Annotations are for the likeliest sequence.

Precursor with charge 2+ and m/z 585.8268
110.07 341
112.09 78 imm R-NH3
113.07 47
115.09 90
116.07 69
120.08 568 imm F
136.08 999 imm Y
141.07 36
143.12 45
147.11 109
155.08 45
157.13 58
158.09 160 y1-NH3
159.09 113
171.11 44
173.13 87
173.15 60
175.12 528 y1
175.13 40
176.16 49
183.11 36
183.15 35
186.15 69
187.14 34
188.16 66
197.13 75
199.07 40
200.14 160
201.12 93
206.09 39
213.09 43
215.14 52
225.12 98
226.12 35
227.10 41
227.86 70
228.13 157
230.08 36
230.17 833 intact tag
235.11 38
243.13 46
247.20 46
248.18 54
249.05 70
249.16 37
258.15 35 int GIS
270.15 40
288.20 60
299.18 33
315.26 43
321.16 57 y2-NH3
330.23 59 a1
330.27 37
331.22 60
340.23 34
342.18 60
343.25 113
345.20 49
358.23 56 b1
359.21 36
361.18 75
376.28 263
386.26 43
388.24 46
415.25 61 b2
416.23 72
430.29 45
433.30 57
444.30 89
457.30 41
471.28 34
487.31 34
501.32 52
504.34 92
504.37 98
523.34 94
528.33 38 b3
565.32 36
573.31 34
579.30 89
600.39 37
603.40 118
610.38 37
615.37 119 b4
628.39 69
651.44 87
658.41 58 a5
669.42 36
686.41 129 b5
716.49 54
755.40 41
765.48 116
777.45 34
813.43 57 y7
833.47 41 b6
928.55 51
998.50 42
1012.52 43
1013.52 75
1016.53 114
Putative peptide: [TMT6plex]-QGISAFYR
P(correct): 99%
Monoisotopic mass: 1169.6396 Da | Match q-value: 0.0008 | Organism: Drosophila melanogaster | Order not shown by the fragments: none

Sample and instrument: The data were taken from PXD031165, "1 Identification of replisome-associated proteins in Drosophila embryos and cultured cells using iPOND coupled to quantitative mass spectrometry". Origin (species): Drosophila melanogaster. Recorded for this sample: extract: iPOND streptavidin pull-down of EdU-labelled nascent chromatin; multiplexed conditions: EdU pulse and thymidine chase replicates. The protein sample was treated with trypsin for digestion. Peptide fragmentation: HCD.